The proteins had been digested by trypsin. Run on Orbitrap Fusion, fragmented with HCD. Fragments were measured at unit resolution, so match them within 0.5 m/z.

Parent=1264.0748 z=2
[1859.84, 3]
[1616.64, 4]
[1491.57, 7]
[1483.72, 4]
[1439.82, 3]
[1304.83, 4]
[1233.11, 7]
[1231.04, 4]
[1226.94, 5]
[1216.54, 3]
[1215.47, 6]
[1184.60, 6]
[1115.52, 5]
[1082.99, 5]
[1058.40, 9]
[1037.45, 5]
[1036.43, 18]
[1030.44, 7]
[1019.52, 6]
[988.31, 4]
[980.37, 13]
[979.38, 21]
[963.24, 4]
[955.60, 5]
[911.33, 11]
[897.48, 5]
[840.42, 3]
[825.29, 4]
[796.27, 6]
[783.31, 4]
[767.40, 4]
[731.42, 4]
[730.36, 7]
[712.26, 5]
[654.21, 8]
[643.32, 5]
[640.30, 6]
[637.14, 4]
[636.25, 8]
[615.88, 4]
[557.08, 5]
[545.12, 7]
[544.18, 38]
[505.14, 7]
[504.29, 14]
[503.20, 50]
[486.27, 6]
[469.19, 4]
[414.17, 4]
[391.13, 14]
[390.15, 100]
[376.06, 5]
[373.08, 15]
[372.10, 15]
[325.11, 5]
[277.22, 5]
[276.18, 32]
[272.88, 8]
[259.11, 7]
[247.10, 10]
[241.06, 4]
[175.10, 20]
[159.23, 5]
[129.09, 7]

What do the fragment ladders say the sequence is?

For precursor m/z 1264.0748 and charge 2+: neutral mass 2526.135 Da.

Reading from the C-terminal end, the y series starts at water plus a proton (19.018):
y1 175.10: +156.08 = R
y2 276.18: +101.08 = T
y3 390.15: +113.97 = N
y4 503.20: +113.05 = L/I
y(n) 654.21: +151.01 = a gap that this step does not resolve
y(n) 783.31: +129.10 = E
y(n) 979.38: +196.07 = a gap that fits P + V (order open)
y(n) 1036.43: +57.05 = G
y(n) 1616.64: +580.21 = a gap that this step does not resolve
y(n) 1859.84: +243.20 = a gap that fits D + K/Q, or E + N, or G + W, or R + S (order open)
The gap from the last y ion to the whole peptide (MH+) is 667.30, which corresponds to a gap that this step does not resolve

b ladder, read from the N-terminal end, beginning with a proton (1.007):
b2 247.10: +246.09 = a gap that fits D + M, or F + V, or M(+15.99) + V (order open)
b3 376.06: +128.96 = E
b4 505.14: +129.08 = E
b6 796.27: +291.13 = a gap that fits K/Q + Y (order open)
b7 911.33: +115.06 = D
b8 1058.40: +147.07 = F
b9 1115.52: +57.12 = G
b(n) 1491.57: +376.05 = a gap that this step does not resolve

Between the cleavages of b 505.14 and y 1859.84, by the precursor mass: 163.17 = Y
Between the cleavages of b 796.27 and y 1859.84, by the precursor mass: 127.96 = K/Q

So far the sequence reads <246.09>EEY(K/Q)DFG<376.05>G<196.07>E<151.01>LNTR, with masses in place of the unread parts. L stands for leucine or isoleucine, which have the same mass.

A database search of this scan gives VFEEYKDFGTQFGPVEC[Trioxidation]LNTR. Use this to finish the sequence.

246.09: VF, 246.137 by calculation
376.05: TQF, 376.175 by calculation
196.07: PV, 196.121 by calculation
151.01: C[Trioxidation], 150.994 by calculation
Whole peptide: calculated 2526.137 Da, measured 2526.135.

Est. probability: 0.90
Labelled peaks:
m/z 175.10: y1
m/z 276.18: y2
m/z 390.15: y3
m/z 503.20: y4
m/z 654.21: y5
m/z 783.31: y6
m/z 979.38: y8
m/z 1036.43: y9
m/z 1616.64: y14
m/z 1859.84: y16
m/z 247.10: b2
m/z 376.06: b3
m/z 505.14: b4
m/z 796.27: b6
m/z 911.33: b7
m/z 1058.40: b8
m/z 1115.52: b9
m/z 1491.57: b12
m/z 259.11: y2-NH3
m/z 372.10: y3-H2O
m/z 486.27: y4-NH3
m/z 636.25: y5-H2O
m/z 1019.52: y9-NH3
m/z 640.30: a5
m/z 1030.44: a8
m/z 391.13: y3 iso1
m/z 504.29: y4 iso1
m/z 980.37: y8 iso1
m/z 1037.45: y9 iso1